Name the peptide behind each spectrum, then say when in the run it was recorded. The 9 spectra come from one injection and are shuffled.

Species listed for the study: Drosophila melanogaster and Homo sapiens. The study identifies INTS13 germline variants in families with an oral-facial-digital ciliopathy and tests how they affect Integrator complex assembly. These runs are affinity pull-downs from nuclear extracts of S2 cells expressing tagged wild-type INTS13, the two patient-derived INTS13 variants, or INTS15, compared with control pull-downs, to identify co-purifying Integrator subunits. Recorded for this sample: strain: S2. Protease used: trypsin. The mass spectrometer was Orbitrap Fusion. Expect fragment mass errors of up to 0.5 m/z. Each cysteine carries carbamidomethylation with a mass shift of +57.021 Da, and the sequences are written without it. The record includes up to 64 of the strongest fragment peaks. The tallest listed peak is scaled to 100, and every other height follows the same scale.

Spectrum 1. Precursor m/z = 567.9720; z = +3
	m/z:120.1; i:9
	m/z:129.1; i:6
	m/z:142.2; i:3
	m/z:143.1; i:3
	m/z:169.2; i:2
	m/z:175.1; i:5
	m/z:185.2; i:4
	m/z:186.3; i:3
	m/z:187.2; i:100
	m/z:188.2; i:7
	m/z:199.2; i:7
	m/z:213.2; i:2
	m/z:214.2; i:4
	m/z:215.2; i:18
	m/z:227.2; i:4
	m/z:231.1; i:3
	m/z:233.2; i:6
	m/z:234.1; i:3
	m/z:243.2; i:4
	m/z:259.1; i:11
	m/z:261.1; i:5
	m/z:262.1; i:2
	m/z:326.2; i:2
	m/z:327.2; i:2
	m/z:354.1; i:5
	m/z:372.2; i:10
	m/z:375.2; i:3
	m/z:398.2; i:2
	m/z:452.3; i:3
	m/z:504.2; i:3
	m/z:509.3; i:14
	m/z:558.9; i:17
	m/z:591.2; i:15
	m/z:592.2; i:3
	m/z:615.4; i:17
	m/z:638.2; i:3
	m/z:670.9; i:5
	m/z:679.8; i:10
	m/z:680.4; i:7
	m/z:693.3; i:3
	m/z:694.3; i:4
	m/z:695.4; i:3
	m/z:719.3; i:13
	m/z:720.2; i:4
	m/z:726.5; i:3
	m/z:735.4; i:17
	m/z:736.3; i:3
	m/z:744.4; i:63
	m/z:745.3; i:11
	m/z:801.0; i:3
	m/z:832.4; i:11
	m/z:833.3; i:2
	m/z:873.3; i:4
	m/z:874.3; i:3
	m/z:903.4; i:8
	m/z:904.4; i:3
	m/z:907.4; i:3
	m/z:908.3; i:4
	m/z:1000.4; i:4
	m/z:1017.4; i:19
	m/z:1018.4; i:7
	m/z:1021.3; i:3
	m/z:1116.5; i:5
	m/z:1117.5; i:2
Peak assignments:
187.2  a(2)
744.4  y(13) 2+
1017.4  y(9)
215.2  b(2)
735.4  y(13)-H2O 2+
615.4  y(11) 2+
558.9  y(10) 2+
591.2  y(5)
509.3  y(9) 2+
719.3  y(6)
832.4  y(7)
679.8  y(12) 2+
903.4  y(8)
1018.4  y(9) isotope
1116.5  y(10)
175.1  y(1)
1000.4  y(9)-NH3
720.2  y(6) isotope
904.4  y(8) isotope
375.2  y(3)
452.3  y(8) 2+
504.2  y(4)
801.0  y(14) 2+
592.2  y(5) isotope
833.3  y(7) isotope
1117.5  y(10) isotope
326.2  b(3)-H2O
Assignment: TIEELVNALKSEAER
How sure: near certain
Also possible: none found
tR = 28.8 min

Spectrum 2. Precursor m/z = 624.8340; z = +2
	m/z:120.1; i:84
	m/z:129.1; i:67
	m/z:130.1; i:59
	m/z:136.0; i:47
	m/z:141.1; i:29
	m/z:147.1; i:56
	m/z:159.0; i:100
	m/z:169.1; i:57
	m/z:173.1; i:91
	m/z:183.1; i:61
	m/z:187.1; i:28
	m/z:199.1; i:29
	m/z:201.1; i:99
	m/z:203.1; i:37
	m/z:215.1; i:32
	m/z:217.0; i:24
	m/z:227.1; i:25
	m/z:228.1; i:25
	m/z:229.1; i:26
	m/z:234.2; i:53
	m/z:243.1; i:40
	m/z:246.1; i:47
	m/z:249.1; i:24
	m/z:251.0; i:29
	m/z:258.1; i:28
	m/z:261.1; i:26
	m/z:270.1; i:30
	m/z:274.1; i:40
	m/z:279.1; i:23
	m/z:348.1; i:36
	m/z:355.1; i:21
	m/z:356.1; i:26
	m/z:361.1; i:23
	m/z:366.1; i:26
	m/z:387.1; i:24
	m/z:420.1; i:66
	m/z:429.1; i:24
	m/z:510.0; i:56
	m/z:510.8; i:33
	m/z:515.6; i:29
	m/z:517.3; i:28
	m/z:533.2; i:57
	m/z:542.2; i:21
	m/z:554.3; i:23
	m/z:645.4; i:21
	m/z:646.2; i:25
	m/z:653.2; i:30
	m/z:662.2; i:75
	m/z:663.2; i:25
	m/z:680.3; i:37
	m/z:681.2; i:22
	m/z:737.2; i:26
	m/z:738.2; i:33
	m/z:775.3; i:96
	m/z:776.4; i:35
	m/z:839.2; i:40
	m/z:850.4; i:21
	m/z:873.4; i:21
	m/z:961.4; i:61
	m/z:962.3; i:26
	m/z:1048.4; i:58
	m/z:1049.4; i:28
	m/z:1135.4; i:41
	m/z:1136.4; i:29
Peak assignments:
159.0  W immonium
201.1  b(2)
775.3  y(6)
173.1  a(2)
662.2  y(5)
129.1  y(1)-H2O
420.1  y(3)
961.4  y(7)
183.1  b(2)-H2O
1048.4  y(8)
533.2  y(4)
147.1  y(1)
234.2  y(2)
1135.4  y(9)
776.4  y(6) isotope
270.1  b(3)-H2O
1136.4  y(9) isotope
1049.4  y(8) isotope
962.3  y(7) isotope
663.2  y(5) isotope
217.0  y(2)-NH3
Assignment: LSSWLELWSK
How sure: near certain
Also possible: none found
tR = 31.7 min

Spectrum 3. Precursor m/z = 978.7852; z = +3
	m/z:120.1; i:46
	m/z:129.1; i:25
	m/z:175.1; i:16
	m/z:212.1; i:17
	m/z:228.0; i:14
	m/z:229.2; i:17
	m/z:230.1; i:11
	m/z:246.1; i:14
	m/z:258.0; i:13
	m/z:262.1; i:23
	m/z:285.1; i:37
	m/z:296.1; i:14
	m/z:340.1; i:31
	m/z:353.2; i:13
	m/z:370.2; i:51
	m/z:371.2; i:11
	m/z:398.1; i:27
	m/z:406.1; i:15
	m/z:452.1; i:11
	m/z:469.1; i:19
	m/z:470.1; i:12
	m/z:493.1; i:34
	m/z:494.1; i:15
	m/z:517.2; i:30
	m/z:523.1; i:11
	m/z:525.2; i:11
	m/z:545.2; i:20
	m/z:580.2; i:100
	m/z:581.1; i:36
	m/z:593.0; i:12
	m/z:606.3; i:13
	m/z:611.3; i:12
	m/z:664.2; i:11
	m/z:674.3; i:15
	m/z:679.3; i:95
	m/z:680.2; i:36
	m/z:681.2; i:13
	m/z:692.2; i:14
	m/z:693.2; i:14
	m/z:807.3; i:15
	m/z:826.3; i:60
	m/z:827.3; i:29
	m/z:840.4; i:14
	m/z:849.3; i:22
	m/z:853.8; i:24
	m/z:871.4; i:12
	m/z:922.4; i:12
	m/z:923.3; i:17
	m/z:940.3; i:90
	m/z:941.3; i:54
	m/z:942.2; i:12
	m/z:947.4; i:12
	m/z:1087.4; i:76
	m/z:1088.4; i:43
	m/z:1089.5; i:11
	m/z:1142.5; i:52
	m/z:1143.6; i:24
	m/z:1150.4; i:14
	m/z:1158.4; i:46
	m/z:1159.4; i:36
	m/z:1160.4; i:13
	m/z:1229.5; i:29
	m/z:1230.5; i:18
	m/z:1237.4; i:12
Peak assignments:
580.2  y(5)
679.3  y(6)
940.3  y(8)
1087.4  y(9)
826.3  y(7)
941.3  y(8) isotope
370.2  a(5)
120.1  F immonium
1158.4  y(10)
1088.4  y(9) isotope
285.1  b(4)
581.1  y(5) isotope
680.2  y(6) isotope
1159.4  y(10) isotope
493.1  y(4)
340.1  y(6) 2+
517.2  a(6)
827.3  y(7) isotope
1229.5  y(11)
398.1  b(5)
853.8  b(16) 2+
849.3  y(15) 2+
545.2  b(6)
1230.5  y(11) isotope
923.3  y(8)-NH3
175.1  y(1)
494.1  y(4) isotope
807.3  b(8)
406.1  y(3)
674.3  b(7)-H2O
246.1  y(2)
228.0  b(3)
1150.4  b(11)
692.2  b(7)
840.4  y(15)-H2O 2+
922.4  b(9)
1237.4  b(12)
Assignment: GIGGIFFDDIDSPNQEAAFNFVSSCAR
How sure: near certain
Also possible: none found
tR = 37.0 min

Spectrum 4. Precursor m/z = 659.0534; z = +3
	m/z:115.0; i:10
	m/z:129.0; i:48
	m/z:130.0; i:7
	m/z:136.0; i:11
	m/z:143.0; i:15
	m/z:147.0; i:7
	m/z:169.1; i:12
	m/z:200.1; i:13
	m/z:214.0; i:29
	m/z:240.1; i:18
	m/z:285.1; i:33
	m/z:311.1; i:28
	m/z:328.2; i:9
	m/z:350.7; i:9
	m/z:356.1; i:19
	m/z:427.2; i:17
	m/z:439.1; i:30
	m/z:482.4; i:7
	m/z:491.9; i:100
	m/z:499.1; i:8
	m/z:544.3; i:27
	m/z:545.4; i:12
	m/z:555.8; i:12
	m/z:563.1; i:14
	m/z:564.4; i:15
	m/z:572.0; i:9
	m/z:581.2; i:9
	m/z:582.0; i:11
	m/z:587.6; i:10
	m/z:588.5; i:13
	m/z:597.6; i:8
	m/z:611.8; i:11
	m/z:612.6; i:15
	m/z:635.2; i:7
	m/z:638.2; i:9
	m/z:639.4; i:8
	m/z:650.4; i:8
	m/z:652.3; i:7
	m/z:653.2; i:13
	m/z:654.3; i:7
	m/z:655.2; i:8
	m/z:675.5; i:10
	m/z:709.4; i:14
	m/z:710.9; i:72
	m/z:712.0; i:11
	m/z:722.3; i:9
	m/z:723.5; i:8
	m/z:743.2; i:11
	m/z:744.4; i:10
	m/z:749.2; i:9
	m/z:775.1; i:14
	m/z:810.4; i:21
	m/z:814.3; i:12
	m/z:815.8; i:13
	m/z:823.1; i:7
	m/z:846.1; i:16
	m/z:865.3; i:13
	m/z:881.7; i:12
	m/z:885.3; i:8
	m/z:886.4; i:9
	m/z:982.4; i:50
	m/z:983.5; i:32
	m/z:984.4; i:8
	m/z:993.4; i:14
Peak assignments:
491.9  y(11) 2+
710.9  y(16) 2+
982.4  y(11)
129.0  y(1)-H2O
285.1  b(4)
983.5  y(11) isotope
214.0  b(3)
544.3  y(6)
810.4  y(18) 2+
356.1  b(5)
427.2  b(6)
846.1  y(19) 2+
143.0  b(2)
775.1  y(17) 2+
545.4  y(6) isotope
881.7  y(20) 2+
555.8  y(12) 2+
115.0  a(2)
328.2  a(5) or y(11) 3+
885.3  y(10)
147.0  y(1)
Assignment: AAAAAAKPAAAKPAAAKPAAASK
How sure: near certain
Also possible: none found
tR = 9.2 min

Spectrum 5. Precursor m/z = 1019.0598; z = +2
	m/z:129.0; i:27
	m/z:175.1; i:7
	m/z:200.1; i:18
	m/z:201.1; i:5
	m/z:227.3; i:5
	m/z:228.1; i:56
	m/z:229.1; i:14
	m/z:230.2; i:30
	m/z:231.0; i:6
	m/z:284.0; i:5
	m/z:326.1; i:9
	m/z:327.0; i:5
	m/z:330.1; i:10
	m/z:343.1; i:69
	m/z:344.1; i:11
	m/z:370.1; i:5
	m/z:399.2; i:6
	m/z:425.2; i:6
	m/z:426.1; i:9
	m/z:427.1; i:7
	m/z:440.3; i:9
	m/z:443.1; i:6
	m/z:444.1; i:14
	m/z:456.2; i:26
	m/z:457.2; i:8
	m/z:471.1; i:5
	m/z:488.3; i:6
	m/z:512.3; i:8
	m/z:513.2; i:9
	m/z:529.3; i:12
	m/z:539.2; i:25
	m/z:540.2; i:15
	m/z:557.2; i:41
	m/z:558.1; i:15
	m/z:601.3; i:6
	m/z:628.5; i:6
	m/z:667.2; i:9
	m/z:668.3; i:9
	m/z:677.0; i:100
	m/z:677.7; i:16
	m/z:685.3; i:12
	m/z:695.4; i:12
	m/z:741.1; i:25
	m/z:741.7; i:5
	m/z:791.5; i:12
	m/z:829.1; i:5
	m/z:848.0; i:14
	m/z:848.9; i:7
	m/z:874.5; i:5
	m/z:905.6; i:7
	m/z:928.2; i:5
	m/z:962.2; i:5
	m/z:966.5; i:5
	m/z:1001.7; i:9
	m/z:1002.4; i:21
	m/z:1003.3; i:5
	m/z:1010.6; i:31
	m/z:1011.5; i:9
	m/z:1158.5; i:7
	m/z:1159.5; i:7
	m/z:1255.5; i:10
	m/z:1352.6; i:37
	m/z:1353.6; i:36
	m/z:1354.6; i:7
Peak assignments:
677.0  y(14) 2+
343.1  b(3)
228.1  b(2)
557.2  b(5)
1352.6  y(14)
1353.6  y(14) isotope
456.2  b(4)
741.1  y(15) 2+
539.2  b(5)-H2O
1002.4  y(10)
200.1  a(2)
558.1  b(5) isotope
848.0  y(17) 2+
791.5  y(16) 2+
529.3  a(5)
685.3  b(6)
1255.5  y(13)
326.1  b(3)-NH3
667.2  b(6)-H2O
457.2  b(4) isotope
1158.5  y(12)
905.6  y(18) 2+
175.1  y(1)
628.5  y(13) 2+
488.3  y(4)
601.3  y(5)
874.5  y(8)
1003.3  y(10) isotope
471.1  y(4)-NH3
962.2  y(19) 2+
Assignment: NLDLTKPPGVGASVSIGQQR
How sure: near certain
Also possible: none found
tR = 22.6 min

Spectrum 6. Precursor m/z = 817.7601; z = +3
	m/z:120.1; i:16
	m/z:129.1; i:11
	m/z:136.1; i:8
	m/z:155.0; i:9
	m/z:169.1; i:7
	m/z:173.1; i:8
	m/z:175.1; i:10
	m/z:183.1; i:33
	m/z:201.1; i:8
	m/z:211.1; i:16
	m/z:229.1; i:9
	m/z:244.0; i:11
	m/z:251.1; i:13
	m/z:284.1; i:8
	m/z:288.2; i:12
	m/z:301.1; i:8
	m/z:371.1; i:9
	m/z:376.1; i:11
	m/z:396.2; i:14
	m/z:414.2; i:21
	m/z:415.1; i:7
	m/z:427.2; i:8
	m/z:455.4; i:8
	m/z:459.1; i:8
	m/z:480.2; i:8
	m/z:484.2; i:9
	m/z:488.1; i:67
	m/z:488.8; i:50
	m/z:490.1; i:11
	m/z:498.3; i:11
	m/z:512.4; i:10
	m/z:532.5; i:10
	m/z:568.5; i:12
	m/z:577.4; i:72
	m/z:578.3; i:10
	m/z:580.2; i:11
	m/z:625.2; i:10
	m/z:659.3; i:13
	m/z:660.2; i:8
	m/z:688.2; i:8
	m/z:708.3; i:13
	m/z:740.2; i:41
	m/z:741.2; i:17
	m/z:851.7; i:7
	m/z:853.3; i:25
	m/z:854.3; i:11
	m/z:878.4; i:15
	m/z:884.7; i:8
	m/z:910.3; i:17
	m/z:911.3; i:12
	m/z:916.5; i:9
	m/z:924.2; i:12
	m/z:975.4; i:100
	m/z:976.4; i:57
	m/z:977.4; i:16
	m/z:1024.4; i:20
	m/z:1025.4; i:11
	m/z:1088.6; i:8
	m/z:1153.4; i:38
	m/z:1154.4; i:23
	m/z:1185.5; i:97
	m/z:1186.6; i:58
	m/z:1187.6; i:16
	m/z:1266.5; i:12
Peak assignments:
975.4  y(8)
1185.5  y(10)
577.4  b(10) 2+
488.1  y(8) 2+
1186.6  y(10) isotope
976.4  y(8) isotope
740.2  b(6)
1153.4  b(10)
853.3  b(7)
1154.4  b(10) isotope
414.2  b(3)
1024.4  b(9)
910.3  b(8)
741.2  b(6) isotope
878.4  y(7)
396.2  b(3)-H2O
251.1  b(2)
708.3  y(5)
288.2  y(2)
911.3  b(8) isotope
1266.5  b(11)
854.3  b(7) isotope
580.2  y(4)
1025.4  b(9) isotope
625.2  b(5)
175.1  y(1)
371.1  b(6) 2+
427.2  b(7) 2+
136.1  Y immonium
1088.6  y(9)
415.1  b(3) isotope
Assignment: HLYPNDLGNELPIPGIQYELR
How sure: near certain
Also possible: none found
tR = 31.4 min

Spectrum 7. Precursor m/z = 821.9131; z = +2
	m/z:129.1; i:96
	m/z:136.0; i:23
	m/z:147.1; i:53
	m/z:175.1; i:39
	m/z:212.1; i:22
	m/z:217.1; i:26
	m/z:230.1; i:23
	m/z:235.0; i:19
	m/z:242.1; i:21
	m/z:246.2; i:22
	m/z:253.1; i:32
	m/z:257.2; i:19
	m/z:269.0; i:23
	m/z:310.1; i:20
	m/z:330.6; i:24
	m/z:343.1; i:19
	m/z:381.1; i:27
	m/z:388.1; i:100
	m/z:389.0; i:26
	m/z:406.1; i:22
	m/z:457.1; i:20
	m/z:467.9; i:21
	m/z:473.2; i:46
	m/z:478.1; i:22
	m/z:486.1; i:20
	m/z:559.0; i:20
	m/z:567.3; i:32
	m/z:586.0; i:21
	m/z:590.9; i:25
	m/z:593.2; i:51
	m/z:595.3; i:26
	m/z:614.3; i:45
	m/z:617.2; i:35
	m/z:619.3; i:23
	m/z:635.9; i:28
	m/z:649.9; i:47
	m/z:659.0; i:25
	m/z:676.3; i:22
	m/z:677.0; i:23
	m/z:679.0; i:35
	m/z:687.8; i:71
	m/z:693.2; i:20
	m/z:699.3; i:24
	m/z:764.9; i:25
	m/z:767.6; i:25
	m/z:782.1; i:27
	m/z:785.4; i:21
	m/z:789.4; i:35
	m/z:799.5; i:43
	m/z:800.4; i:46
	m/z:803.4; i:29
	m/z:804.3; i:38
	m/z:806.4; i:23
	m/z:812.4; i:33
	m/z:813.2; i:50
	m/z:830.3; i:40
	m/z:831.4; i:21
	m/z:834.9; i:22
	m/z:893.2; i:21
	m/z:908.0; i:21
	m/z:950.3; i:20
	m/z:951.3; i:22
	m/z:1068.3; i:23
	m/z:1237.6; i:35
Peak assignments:
388.1  b(3)-H2O
129.1  y(1)-H2O
687.8  y(13) 2+
147.1  y(1)
649.9  b(12) 2+
614.3  b(11) 2+
830.3  y(8)
617.2  b(5)
1237.6  y(12)
389.0  b(3)-H2O isotope
699.3  b(13) 2+
269.0  b(2)
619.3  y(12) 2+
246.2  y(2)
676.3  y(6)
406.1  b(3)
831.4  y(8) isotope
785.4  a(7)
Assignment: HMHPNPVPGEMAVVK
How sure: near certain
Also possible: none found
tR = 15.4 min

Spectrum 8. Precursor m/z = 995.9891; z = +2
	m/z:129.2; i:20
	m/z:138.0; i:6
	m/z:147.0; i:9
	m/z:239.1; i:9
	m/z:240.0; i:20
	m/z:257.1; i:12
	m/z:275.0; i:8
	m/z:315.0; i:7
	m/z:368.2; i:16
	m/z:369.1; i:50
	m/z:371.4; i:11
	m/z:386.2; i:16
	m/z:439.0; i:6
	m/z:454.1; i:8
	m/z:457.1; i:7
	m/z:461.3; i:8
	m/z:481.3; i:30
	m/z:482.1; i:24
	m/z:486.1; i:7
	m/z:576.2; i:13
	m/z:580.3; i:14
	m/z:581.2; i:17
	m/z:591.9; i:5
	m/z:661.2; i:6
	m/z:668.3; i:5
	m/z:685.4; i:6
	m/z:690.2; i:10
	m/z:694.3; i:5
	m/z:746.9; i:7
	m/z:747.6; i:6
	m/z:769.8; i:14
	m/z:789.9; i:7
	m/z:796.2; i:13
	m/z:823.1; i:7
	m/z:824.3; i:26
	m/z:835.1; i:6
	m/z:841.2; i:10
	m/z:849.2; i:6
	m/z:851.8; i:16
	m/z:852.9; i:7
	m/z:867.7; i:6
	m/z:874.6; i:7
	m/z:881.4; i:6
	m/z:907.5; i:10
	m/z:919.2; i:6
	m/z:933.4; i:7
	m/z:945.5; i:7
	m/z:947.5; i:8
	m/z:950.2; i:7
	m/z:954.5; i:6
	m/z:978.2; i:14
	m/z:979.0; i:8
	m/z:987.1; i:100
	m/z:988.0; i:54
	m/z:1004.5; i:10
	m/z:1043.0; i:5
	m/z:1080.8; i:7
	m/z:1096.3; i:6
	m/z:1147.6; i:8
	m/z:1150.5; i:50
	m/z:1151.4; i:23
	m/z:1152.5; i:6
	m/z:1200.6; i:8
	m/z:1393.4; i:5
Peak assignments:
987.1  p-H2O 2+
1150.5  y(11)
369.1  b(3)-NH3
481.3  b(4)-H2O
824.3  b(7)-NH3
1151.4  y(11) isotope
240.0  b(2)-NH3
581.2  b(5)-NH3
386.2  b(3)
368.2  b(3)-H2O
580.3  b(5)-H2O
796.2  y(7)
576.2  y(5)
257.1  b(2)
841.2  b(7)
239.1  b(2)-H2O
147.0  y(1)
461.3  y(4)
275.0  y(2)
823.1  b(7)-H2O
746.9  y(14) 2+
694.3  b(6)-H2O
1393.4  y(13)
Assignment: QQELVNEPAGEGYDSVKK
How sure: near certain
Also possible: none found
tR = 15.2 min

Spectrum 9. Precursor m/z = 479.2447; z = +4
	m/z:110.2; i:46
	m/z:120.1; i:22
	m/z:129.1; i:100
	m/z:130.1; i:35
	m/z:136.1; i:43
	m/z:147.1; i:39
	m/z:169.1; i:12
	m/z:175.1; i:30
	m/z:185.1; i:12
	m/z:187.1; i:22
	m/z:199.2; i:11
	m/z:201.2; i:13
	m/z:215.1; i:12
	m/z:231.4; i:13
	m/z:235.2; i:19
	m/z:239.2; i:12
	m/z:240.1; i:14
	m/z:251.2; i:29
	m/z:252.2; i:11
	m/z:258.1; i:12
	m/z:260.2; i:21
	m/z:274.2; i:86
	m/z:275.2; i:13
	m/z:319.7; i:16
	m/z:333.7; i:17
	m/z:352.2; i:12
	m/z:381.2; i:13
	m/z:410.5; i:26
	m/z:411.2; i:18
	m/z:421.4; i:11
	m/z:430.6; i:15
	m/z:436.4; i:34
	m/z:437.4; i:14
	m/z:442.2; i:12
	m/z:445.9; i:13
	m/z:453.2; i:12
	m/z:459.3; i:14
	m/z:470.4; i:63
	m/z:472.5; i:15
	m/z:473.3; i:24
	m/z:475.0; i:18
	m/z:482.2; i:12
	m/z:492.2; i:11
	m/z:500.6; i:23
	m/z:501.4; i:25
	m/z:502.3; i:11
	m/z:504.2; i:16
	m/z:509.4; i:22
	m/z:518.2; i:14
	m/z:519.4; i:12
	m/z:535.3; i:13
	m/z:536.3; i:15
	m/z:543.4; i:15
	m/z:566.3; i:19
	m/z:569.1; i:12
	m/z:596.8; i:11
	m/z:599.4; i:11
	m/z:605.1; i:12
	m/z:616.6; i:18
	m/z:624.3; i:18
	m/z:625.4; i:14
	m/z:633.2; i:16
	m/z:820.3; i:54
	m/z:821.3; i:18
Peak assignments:
274.2  y(2)
110.2  H immonium
175.1  y(1)
251.2  b(2)
566.3  y(9) 2+
475.0  p-H2O 4+
504.2  y(4)
633.2  y(5)
352.2  b(3)
453.2  b(4)
Assignment: LHTTTQTLEQKEDDVR
How sure: near certain
Also possible: none found
tR = 11.8 min